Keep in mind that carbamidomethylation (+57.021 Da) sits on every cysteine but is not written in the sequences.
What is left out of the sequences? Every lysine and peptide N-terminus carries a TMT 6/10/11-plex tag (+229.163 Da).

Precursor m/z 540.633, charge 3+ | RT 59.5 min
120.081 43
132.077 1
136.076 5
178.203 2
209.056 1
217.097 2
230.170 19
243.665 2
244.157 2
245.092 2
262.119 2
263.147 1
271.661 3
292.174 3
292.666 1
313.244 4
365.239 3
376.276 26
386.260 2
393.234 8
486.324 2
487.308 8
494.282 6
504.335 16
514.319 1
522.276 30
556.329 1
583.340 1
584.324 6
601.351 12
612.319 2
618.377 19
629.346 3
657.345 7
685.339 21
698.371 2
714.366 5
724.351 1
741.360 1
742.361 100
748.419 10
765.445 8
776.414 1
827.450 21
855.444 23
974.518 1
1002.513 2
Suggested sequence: YEYGIFNQK
ID confidence: high, 99%
Formula: C71[13C]8H116N14[15N]2O20; Theoretical neutral mass: 1618.8761 Da; Neutral mass: 1618.877 Da; Residues the ladder does not order: none
Fragment assignments:
120.081 43 imm(F)
132.077 1 n/a
136.076 5 imm(Y)
178.203 2 n/a
209.056 1 n/a
217.097 2 n/a
230.170 19 cleaved tag
243.665 2 n/a
244.157 2 y2-NH3²⁺
245.092 2 n/a
262.119 2 int. FN
263.147 1 n/a
271.661 3 n/a
292.174 3 n/a
292.666 1 n/a
313.244 4 n/a
365.239 3 a1
376.276 26 y1
386.260 2 n/a
393.234 8 b1
486.324 2 y2-H2O
487.308 8 y2-NH3
494.282 6 a2
504.335 16 y2
514.319 1 n/a
522.276 30 b2
556.329 1 n/a
583.340 1 n/a
584.324 6 n/a
601.351 12 y3-NH3
612.319 2 n/a
618.377 19 y3
629.346 3 n/a
657.345 7 a3
685.339 21 b3
698.371 2 n/a
714.366 5 a4
724.351 1 b4-H2O
741.360 1 n/a
742.361 100 b4
748.419 10 y4-NH3
765.445 8 y4
776.414 1 n/a
827.450 21 a5
855.444 23 b5
974.518 1 a6
1002.513 2 b6

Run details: Sample species: Mus musculus. The sample: run type: fraction series; material: liver; genotype: Hlcs floxed; time: 24 h fasted; tmt mix: eGFP-injected control and iCre-injected Hlcs liver knockout; fraction: 8. The proteins had been digested by trypsin. Fragmentation: HCD; instrument: Orbitrap Fusion Lumos.